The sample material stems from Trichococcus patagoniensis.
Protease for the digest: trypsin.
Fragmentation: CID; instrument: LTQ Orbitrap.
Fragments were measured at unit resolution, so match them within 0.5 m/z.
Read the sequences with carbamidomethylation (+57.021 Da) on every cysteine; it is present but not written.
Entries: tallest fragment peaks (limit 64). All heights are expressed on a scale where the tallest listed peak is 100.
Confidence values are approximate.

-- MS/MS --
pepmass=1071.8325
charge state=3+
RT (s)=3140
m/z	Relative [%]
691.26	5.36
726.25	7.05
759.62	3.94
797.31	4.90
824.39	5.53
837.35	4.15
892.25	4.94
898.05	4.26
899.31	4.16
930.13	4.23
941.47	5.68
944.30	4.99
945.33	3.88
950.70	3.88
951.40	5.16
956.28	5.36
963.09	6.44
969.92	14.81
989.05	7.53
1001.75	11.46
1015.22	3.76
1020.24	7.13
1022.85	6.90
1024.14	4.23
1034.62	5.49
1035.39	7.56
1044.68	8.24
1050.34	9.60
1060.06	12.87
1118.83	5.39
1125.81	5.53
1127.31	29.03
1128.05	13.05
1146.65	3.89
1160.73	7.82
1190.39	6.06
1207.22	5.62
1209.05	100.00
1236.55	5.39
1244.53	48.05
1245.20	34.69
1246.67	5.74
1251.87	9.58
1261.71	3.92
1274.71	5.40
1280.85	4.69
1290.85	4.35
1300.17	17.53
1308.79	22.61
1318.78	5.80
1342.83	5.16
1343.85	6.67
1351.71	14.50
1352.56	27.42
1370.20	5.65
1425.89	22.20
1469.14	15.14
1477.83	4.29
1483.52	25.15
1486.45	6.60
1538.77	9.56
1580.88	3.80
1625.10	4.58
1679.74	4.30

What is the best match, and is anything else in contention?
FTDM(ox)SQAYDAEYQETVKQVASEMGLDLK 99%

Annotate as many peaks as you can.
1318.78 [y12], 969.92 [y17^2], 1034.62 [y18^2], 1127.31 [y20^2], 1209.05 [y21^2], 1244.53 [y22^2], 1308.79 [y23^2], 1352.56 [y24^2], 1425.89 [y25^2], 1483.52 [y26^2], 726.25 [b6], 797.31 [b7], 1477.83 [b26^2], 1044.68 [y10-H2O]